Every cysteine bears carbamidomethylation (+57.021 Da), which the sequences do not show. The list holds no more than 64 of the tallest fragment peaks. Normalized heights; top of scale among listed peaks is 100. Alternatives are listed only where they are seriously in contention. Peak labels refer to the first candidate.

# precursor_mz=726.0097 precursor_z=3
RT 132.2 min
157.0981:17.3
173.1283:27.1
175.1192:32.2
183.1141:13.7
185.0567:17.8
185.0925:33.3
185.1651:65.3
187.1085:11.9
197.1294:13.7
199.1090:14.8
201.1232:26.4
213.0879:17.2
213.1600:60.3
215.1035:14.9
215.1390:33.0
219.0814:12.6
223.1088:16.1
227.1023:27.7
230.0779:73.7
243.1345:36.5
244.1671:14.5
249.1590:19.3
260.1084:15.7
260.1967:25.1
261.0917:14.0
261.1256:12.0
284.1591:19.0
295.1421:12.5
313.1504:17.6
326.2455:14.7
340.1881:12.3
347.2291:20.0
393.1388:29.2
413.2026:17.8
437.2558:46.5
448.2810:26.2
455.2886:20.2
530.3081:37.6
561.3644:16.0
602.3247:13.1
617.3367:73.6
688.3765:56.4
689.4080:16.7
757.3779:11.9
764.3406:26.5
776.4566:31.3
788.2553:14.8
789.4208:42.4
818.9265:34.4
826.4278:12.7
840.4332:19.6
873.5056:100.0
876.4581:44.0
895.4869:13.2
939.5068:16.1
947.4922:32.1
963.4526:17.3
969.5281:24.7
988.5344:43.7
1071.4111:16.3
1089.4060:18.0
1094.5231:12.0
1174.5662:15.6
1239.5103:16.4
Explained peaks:
  230.0779 b2
  260.1967 y2
  295.1421 internal PSQ-H2O
  313.1504 internal PSQ
  347.2291 y3
  393.1388 b3
  413.2026 internal TVDP
  437.2558 y8(2+)
  448.2810 y4
  561.3644 y5
  776.4566 y7
  788.2553 b6
  818.9265 y15(2+)
  873.5056 y8
  988.5344 y9
  1071.4111 b9-H2O
  1089.4060 b9
  1239.5103 b11-CH4SO
Peptide matches:
1. DNYM(+15.99)PEISTVDPSQLTSIK + a sodium ion in place of a proton (+21.982 Da) (site open) (confidence 0.90)
Protein match: Small ribosomal subunit protein eS17 (rps-17, O01692) | Residues: 82-100 | Species: Caenorhabditis elegans

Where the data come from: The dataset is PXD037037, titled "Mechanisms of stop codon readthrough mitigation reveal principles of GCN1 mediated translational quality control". Species listed for the study: Caenorhabditis elegans and Homo sapiens. The digest was prepared with trypsin. How were the spectra acquired? On Q Exactive HF, using HCD.